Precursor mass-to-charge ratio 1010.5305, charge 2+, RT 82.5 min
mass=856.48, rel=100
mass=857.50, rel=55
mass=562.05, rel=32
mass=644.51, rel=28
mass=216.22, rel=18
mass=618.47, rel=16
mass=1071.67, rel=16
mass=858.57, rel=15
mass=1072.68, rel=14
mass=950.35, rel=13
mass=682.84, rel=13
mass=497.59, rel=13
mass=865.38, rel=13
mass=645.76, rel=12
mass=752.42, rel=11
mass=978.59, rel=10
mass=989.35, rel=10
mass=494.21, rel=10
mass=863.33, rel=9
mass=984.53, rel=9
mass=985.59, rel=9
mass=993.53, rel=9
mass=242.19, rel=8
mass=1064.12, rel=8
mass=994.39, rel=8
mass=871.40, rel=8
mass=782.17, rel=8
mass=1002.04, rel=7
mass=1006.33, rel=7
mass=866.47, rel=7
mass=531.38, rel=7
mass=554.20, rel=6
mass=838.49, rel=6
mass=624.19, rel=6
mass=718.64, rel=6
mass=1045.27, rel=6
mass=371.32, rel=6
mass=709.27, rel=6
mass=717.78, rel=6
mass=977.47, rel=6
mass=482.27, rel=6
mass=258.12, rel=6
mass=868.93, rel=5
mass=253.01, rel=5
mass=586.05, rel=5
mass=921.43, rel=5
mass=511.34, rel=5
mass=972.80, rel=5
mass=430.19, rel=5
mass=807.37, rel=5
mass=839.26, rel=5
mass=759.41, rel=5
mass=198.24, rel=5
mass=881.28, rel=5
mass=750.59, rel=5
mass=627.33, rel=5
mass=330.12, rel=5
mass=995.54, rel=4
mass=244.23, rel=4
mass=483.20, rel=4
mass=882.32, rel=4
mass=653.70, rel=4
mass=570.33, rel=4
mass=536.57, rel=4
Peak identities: y_5 = 562.05 | b_2 = 258.12 | b_5 = 531.38 | b_6 = 644.51 | b_8 = 856.48 | b_9 = 984.53 | b_10 = 1071.67 | b_6-NH3 = 627.33 | b_8 13C = 857.50
Matches:
* TRSSVIVLQSAC[Carbamidomethyl]RGMQAR (0.99)
Formula: C81H146N30O26S2
Explained intensity: 38%
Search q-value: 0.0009
Source protein: Abnormal spindle-like microcephaly-associated protein homolog (Aspm, Q8CJ27)
Species: Mus musculus
Stretches of unproven order: T1-R2, S3-V5, V7-L8, A11-R13, G14-R18

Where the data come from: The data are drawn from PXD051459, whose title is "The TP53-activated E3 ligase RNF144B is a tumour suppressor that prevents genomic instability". This sample is of Mus musculus origin. Conditions of this sample: material: oncogene-expressing (E1A, HRas G12V) mouse embryonic fibroblasts; genotype: control shRNA (Renilla); medium: DMEM with 10% FBS. Proteins were subjected to digestion with trypsin. The fragmentation method was HCD, and the measurements were made on Orbitrap Eclipse. Fragment tolerance: 0.5 m/z.